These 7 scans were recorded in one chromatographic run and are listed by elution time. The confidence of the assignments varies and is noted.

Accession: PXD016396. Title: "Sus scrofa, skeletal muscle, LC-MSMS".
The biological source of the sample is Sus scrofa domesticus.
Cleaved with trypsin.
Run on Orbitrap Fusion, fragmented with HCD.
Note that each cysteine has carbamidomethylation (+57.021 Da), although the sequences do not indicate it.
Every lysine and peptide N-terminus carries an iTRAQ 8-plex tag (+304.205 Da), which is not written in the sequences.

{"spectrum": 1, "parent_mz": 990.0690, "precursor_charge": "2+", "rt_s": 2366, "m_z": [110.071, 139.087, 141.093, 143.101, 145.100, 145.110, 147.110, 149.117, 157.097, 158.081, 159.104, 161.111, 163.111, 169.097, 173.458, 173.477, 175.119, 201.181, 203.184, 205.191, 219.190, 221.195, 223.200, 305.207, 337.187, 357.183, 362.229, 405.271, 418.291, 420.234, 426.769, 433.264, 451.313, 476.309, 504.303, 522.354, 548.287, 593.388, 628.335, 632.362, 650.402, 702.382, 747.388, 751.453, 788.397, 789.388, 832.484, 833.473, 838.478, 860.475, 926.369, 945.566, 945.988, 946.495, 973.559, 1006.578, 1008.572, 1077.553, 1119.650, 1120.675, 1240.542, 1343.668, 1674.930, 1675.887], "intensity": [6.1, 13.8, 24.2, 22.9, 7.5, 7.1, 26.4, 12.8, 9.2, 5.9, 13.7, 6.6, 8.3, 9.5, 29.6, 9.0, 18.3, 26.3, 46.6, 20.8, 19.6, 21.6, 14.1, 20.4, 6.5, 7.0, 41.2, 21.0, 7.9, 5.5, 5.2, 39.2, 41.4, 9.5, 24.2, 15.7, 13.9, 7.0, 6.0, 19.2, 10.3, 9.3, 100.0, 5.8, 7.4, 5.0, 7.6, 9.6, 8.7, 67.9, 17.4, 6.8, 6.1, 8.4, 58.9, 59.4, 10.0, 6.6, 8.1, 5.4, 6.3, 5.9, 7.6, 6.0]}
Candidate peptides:
  GAAQN[+0.9840]IIPASTGAAK [99%]
Peak identities:
m/z 169.097: PA internal
m/z 305.207: whole tag
m/z 362.229: b1
m/z 405.271: a2
m/z 433.264: b2
m/z 451.313: y1
m/z 476.309: a3
m/z 504.303: b3
m/z 522.354: y2
m/z 593.388: y3
m/z 632.362: b4
m/z 650.402: y4
m/z 747.388: b5
m/z 751.453: y5
m/z 838.478: y6
m/z 860.475: b6
m/z 973.559: b7
m/z 1006.578: y8
m/z 1119.650: y9

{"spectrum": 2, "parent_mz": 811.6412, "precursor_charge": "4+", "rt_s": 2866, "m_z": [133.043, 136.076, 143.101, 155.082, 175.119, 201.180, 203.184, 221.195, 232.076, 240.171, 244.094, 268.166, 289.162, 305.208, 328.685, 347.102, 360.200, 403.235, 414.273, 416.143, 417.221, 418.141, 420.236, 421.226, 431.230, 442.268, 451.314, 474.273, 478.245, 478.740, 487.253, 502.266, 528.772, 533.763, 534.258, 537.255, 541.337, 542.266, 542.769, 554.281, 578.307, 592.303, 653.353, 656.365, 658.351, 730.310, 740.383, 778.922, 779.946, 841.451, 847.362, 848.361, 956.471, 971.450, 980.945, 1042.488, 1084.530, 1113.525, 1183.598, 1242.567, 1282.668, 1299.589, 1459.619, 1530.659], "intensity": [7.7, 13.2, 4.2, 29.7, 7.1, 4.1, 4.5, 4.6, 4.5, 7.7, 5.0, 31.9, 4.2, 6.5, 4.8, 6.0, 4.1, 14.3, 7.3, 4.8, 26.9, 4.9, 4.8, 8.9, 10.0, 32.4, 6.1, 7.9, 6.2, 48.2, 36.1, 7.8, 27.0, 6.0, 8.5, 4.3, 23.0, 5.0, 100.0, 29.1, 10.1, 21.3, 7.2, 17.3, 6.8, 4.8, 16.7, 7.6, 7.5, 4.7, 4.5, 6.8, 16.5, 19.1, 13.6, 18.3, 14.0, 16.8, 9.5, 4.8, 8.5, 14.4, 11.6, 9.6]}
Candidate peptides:
  HVN[+0.9840]GQDQVVPGLYACGEAACASVHGANR picked at isotope +1 [90%]
Peak identities:
m/z 133.043: Imm-C(cam)
m/z 136.076: Imm-Y
m/z 155.082: PG internal
m/z 175.119: y1
m/z 232.076: AC internal
m/z 244.094: QD internal
m/z 268.166: PGL internal
m/z 289.162: y2
m/z 328.685: b3++
m/z 347.102: CGE internal
m/z 360.200: y3
m/z 414.273: a1
m/z 416.143: N[+0.9840]GQD internal
m/z 417.221: y4
m/z 418.141: ACGE internal
m/z 421.226: b5++
m/z 431.230: PGLY internal
m/z 442.268: b1
m/z 478.740: b6++
m/z 502.266: PGLYA internal
m/z 533.763: b7-H2O++
m/z 534.258: b7-NH3++
m/z 537.255: y5-NH3
m/z 541.337: b2
m/z 542.769: b7++
m/z 554.281: y5
m/z 592.303: b8++
m/z 653.353: y6
m/z 656.365: b3
m/z 730.310: y14++
m/z 740.383: y7
m/z 841.451: b5
m/z 847.362: y16++
m/z 956.471: b6
m/z 971.450: y9
m/z 980.945: y19++
m/z 1042.488: y10
m/z 1084.530: b7
m/z 1113.525: y11
m/z 1183.598: b8
m/z 1242.567: y12
m/z 1282.668: b9
m/z 1299.589: y13
m/z 1459.619: y14
m/z 1530.659: y15

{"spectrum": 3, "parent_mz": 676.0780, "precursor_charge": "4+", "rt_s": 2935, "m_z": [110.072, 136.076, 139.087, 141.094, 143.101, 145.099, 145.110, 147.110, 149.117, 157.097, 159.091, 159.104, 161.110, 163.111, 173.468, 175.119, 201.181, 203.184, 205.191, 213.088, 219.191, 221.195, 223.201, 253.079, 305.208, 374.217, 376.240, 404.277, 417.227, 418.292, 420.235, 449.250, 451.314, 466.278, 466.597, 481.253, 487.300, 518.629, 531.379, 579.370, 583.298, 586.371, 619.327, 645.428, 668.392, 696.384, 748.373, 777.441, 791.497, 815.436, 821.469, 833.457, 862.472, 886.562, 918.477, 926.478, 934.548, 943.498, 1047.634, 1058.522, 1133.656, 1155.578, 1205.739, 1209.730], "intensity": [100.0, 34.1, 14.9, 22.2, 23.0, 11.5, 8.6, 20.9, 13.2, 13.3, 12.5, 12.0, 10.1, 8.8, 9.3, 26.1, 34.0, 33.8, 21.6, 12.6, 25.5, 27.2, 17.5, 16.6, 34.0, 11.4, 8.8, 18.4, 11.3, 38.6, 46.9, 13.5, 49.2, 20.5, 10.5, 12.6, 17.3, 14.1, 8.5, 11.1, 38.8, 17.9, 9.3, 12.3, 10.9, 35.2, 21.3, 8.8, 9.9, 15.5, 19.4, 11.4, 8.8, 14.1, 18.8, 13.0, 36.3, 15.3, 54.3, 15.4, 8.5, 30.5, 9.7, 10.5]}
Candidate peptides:
  N[+0.9840]YLHQWTCHPDQNDVIQAR picked at isotope +1 [90%]
Peak identities:
m/z 110.072: Imm-H
m/z 136.076: Imm-Y
m/z 159.091: Imm-W
m/z 175.119: y1
m/z 374.217: y3
m/z 417.227: b4++
m/z 420.235: b1
m/z 481.253: b5++
m/z 487.300: y4
m/z 583.298: b2
m/z 586.371: y5
m/z 668.392: a3
m/z 696.384: b3
m/z 815.436: y7
m/z 833.457: b4
m/z 926.478: y8-NH3
m/z 943.498: y8
m/z 1058.522: y9
m/z 1155.578: y10

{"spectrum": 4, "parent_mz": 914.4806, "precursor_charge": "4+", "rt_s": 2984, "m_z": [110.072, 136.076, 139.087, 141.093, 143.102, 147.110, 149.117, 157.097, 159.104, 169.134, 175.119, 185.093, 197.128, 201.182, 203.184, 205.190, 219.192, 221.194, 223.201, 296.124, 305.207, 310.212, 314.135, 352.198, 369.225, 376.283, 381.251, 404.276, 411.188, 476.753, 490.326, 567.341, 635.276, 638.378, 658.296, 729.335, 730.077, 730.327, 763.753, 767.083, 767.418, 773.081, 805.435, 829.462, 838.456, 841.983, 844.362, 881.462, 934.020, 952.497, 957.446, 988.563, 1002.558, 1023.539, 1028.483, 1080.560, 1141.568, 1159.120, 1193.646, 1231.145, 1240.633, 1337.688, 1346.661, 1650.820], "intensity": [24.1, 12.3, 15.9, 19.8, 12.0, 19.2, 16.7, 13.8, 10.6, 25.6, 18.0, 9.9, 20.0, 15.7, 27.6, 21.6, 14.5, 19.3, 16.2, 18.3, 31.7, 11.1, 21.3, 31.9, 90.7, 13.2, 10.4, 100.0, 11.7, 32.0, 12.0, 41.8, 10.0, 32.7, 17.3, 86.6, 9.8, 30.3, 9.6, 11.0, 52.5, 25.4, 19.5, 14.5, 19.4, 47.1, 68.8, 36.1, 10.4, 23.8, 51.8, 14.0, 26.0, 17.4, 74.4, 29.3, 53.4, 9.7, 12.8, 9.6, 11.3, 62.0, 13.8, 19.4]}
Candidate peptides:
  VYAENAAGIGKPSHPSEPVLAIDACEPPR picked at isotope +1 [99%]
Peak identities:
m/z 110.072: Imm-H
m/z 136.076: Imm-Y
m/z 157.097: PS-CO internal
m/z 169.134: PV-CO internal
m/z 175.119: y1
m/z 185.093: PS internal
m/z 197.128: PV internal
m/z 296.124: PSE-H2O internal
m/z 310.212: PVL internal
m/z 314.135: PSE internal
m/z 352.198: y3-NH3
m/z 369.225: y3
m/z 376.283: a1
m/z 381.251: PVLA internal
m/z 404.276: b1
m/z 411.188: PSEP internal
m/z 490.326: GK internal
m/z 567.341: b2
m/z 635.276: PSHPSE internal
m/z 638.378: b3
m/z 658.296: y5
m/z 729.335: y6
m/z 730.077: b16+++
m/z 767.418: b4
m/z 773.081: b17+++
m/z 805.435: b18+++
m/z 838.456: b19+++
m/z 841.983: b11++
m/z 844.362: y7
m/z 881.462: b5
m/z 934.020: b13++
m/z 952.497: b6
m/z 957.446: y8
m/z 1002.558: b14++
m/z 1023.539: b7
m/z 1028.483: y9
m/z 1080.560: b8
m/z 1141.568: y10
m/z 1159.120: b17++
m/z 1193.646: b9
m/z 1231.145: y20++
m/z 1240.633: y11
m/z 1337.688: y12
m/z 1650.820: y15

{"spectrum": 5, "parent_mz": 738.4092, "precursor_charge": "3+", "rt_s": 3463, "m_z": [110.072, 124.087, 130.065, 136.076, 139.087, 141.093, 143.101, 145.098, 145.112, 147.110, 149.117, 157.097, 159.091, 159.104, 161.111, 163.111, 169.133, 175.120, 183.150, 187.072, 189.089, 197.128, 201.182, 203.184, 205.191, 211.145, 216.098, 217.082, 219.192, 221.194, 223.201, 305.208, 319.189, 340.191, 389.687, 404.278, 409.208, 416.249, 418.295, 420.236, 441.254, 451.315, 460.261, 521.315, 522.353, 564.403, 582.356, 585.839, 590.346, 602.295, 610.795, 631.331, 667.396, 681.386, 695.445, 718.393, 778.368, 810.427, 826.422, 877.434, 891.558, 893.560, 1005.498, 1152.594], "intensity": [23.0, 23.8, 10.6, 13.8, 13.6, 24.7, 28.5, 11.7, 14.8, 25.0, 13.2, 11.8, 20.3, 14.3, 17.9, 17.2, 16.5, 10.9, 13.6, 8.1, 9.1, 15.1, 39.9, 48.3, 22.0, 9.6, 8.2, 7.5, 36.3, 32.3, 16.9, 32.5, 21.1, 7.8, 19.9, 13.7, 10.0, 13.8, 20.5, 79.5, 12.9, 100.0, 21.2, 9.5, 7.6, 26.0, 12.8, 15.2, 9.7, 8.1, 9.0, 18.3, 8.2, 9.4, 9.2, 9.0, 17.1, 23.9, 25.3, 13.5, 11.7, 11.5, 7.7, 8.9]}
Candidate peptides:
  DPNM[+15.9949]VQNTVSELIK picked at isotope +1 [98%]
Peak identities:
m/z 420.236: b1
m/z 451.315: y1
m/z 564.403: y2
m/z 631.331: b3
m/z 778.368: b4
m/z 877.434: b5
m/z 893.560: y5
m/z 1005.498: b6

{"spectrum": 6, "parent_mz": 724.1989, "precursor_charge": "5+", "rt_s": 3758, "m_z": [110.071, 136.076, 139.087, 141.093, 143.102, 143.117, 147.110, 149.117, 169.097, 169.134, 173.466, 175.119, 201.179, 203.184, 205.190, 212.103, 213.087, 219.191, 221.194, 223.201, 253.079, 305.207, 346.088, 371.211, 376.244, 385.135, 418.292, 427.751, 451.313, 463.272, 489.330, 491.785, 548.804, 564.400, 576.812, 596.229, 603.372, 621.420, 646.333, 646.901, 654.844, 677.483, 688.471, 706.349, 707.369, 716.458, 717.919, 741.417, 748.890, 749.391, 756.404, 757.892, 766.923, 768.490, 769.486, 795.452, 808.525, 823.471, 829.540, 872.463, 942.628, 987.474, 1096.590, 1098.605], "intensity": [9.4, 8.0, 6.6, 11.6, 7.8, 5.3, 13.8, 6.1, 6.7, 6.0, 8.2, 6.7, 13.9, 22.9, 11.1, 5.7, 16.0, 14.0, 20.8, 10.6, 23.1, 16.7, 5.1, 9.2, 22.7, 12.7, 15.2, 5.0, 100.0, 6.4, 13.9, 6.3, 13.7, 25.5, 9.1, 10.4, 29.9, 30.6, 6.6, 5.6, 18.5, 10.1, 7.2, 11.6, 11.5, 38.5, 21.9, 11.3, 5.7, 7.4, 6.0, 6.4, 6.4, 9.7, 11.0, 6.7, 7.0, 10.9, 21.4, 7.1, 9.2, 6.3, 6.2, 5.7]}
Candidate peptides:
  HIADLAGNPDLVLPVPAFNVINGGSHAGN[+0.9840]K [25%]
  HIADLAGNPDLVLPVPAFNVIN[+0.9840]GGSHAGNK [20%]
  HIADLAGNPDLVLPVPAFNVINGGSHAGNK picked at isotope +1 [10%]
  HIADLAGNPDLVLPVPAFN[+0.9840]VINGGSHAGNK [5%]
  none of these [40%]
Peak identities (best match):
m/z 110.071: Imm-H
m/z 371.211: b4++
m/z 427.751: b5++
m/z 451.313: y1
m/z 463.272: b6++
m/z 491.785: b7++
m/z 548.804: b8++
m/z 646.333: b10-NH3++
m/z 654.844: b10++
m/z 741.417: b4
m/z 1096.590: b8
m/z 1098.605: y19++

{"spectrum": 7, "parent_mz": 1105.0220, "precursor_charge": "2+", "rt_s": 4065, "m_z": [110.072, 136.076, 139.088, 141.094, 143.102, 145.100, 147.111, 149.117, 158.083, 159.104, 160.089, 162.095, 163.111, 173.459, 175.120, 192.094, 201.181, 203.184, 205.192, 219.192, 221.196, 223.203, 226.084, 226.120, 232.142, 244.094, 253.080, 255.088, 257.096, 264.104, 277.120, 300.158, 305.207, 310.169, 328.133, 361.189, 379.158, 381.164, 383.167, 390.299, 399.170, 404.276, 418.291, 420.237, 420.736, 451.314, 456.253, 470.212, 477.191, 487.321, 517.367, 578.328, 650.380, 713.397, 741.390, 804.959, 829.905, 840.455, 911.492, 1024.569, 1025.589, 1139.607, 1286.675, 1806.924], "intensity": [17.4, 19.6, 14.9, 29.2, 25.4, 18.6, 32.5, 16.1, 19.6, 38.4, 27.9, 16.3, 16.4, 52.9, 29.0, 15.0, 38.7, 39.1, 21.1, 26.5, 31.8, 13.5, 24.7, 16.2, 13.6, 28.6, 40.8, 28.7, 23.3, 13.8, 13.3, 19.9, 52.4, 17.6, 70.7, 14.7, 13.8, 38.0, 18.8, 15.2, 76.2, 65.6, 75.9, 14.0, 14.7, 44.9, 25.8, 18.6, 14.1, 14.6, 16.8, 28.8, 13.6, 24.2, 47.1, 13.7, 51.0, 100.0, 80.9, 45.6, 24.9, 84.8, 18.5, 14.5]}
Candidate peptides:
  LCYVALDFENEMATAAS [99%]
Peak identities:
m/z 136.076: Imm-Y
m/z 390.299: a1
m/z 418.291: b1
m/z 578.328: b2
m/z 713.397: a3
m/z 741.390: b3
m/z 840.455: b4
m/z 911.492: b5
m/z 1024.569: b6
m/z 1139.607: b7
m/z 1286.675: b8